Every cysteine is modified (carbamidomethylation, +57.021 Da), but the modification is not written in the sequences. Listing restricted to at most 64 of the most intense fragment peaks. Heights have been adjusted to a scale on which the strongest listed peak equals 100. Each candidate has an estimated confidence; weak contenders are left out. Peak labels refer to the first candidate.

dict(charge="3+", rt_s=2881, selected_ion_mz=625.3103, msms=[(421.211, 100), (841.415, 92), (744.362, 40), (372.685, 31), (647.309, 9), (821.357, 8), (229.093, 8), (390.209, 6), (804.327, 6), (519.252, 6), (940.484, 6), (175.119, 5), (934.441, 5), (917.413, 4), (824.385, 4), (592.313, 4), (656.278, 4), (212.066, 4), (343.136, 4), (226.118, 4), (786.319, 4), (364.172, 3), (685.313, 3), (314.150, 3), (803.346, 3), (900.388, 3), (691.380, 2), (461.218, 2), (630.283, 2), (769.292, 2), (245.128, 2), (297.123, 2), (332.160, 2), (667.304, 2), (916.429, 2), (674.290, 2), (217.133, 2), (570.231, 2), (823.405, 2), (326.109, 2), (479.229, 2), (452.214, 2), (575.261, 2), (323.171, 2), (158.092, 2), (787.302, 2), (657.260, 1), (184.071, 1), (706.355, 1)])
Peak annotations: [(175.119, "y1+ +R"), (390.209, "y3+ +SQ"), (519.252, "y4+ +E"), (647.309, "y5+ +Q"), (744.362, "y6+ +P"), (372.685, "y6++"), (841.415, "y7+ +P"), (421.211, "y7++"), (940.484, "y8+ +V"), (229.093, "b2+ +NN"), (343.136, "b3+ +N"), (674.290, "b6+ +PFS"), (821.357, "b7+ +F"), (934.441, "b8+ +L"), (158.092, "y1-NH3+"), (630.283, "y5-NH3+"), (364.172, "y6-NH3++"), (824.385, "y7-NH3+"), (592.313, "y10-NH3++"), (212.066, "b2-NH3+"), (326.109, "b3-NH3+"), (570.231, "b5-NH3+"), (656.278, "b6-H2O+"), (657.260, "b6-NH3+"), (803.346, "b7-H2O+"), (804.327, "b7-NH3+"), (916.429, "b8-H2O+"), (917.413, "b8-NH3+"), (217.133, "internal PF-CO"), (226.118, "internal PQ"), (245.128, "internal PF"), (314.150, "internal PFS-H2O"), (323.171, "internal PPQ"), (332.160, "internal PFS"), (452.214, "internal PPQE"), (479.229, "internal PFSF"), (667.304, "internal PPQESQ"), (691.380, "internal PFSFLV")]
Putative peptide: NNNPFSFLVPPQESQR
Conf.: firm, 99%
Molecular formula: C83H124N24O26; Monoisotopic mass: 1872.9119 Da; Error: -1.5 ppm; Bond coverage: 11 of 15; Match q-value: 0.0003; Protein match: Glycinin G2 (GY2, P04405); Position in protein: 466-481

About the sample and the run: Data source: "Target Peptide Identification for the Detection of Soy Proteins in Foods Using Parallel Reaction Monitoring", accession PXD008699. The sample analysed here came from Glycine max. The study sought target peptides for detecting soy protein in foods such as a cookie matrix using parallel reaction monitoring. Soy ingredients were extracted and digested and analysed by data-dependent discovery LC-MS/MS to find candidate peptides. Sample conditions: material: seed (soy ingredient); extract: Tris-HCl urea DTT PVPP buffer, tryptic digest. Proteins were proteolysed with trypsin. Acquired on Q Exactive with HCD.